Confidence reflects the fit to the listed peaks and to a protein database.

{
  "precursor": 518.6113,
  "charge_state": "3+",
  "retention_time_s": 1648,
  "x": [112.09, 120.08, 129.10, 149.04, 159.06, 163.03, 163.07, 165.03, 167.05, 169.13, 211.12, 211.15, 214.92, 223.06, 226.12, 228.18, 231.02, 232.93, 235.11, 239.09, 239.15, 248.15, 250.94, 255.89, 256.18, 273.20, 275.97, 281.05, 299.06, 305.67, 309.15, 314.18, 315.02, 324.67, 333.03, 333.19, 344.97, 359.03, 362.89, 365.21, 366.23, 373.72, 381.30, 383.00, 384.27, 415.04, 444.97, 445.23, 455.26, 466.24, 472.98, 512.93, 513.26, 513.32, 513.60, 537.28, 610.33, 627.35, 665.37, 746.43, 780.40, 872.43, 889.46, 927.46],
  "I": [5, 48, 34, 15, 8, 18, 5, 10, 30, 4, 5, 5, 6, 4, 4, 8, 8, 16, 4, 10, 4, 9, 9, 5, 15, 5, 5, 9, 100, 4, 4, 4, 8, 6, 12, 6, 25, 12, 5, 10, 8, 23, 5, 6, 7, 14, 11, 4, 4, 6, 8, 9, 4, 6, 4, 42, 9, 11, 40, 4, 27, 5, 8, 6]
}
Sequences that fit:
1. RVKENFDKARFSG - 0.99
Chemical formula: C68H108N22O20
Explained intensity: 38%
Cleavages seen: 9 of 12
From protein: Retinol-binding protein 4 (RBP4, P02753)
Residues: 28-40
Taxon: Homo sapiens
Observed mass: 1552.812 Da
Peak identities:
b2-17^2	120.08
y5	537.28
y6	665.37
y7	780.40
b2	256.18
b5	627.35
precursor-17^3	512.93
b5-17	610.33
b4-18^2	248.15
b7	889.46
a2	228.18
b3	384.27
y4	466.24
y6^2	333.19
y6-17^2	324.67
b4	513.32
y8	927.46
y2	163.07
Imm-R-17	112.09
b7-17	872.43
b5^2	314.18
b7^2	445.23
b2-17	239.15
b5-17^2	305.67

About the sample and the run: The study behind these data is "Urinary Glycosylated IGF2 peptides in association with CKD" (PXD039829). Sample origin: Homo sapiens. The sample: material: urine; method: CE-MS/MS, Orbitrap Velos, positive mode, HCD. The workflow contained no protease digestion step.